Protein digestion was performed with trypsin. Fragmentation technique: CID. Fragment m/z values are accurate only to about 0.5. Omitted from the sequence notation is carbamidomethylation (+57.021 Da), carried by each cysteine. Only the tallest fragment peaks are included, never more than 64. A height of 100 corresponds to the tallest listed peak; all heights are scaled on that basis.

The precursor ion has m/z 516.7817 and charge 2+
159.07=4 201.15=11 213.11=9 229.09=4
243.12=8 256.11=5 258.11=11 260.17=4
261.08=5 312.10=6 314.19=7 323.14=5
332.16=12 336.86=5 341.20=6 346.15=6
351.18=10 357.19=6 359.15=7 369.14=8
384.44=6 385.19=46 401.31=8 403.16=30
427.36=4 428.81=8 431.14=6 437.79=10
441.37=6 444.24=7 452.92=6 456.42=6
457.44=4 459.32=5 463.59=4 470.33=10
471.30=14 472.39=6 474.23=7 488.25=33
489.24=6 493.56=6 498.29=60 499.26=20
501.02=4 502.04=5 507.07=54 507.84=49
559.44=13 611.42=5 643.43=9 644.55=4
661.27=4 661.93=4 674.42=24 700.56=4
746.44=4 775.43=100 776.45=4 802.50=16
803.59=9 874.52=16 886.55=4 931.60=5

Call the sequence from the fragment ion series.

The precursor is at m/z 516.7817, its charge is 2+, and its neutral mass is 1031.549 Da.

y ions in order from the C-terminus, measured from water plus a proton (19.018):
y2 260.17: +241.15 = maybe K/Q + L/I; order not shown
y(n) 559.44: +299.27 = maybe L/I + W; order not shown
y(n) 674.42: +114.98 = D
y(n) 775.43: +101.01 = T
y(n) 874.52: +99.09 = V
y(n) 931.60: +57.08 = G
What is left from the last y ion to MH+: 100.96 = T

b series from the N-terminal end, starting value H+ (1.007):
b2 159.07: +158.06 = maybe A + S, or G + T; order not shown
b3 258.11: +99.04 = V
b4 359.15: +101.04 = T
b5 474.23: +115.08 = D
b(n) 886.55: +412.32 = a stretch of undetermined residues
Beyond the last b ion, up to the whole peptide (MH+, less water): 128.00 = K/Q

Across the two ladders, b 886.55 to the complement of y 260.17: 113.16 = L/I

Result: TGVTD[299.27 Da]L(K/Q), incomplete where a mass is shown. Each L may be isoleucine.

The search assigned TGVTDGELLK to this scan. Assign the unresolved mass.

GEL accounts for the 299.27 gap (calc. 299.148).
The whole peptide comes to 1031.550 Da, against 1031.549 measured.

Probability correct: 0.99
Annotated peaks: 159.07 -> b2, 258.11 -> b3, 260.17 -> y2, 341.20 -> b4-H2O, 359.15 -> b4, 437.79 -> y8++, 474.23 -> b5, 559.44 -> y5, 674.42 -> y6, 775.43 -> y7, 776.45 -> y7 13C, 874.52 -> y8, 886.55 -> b9, 931.60 -> y9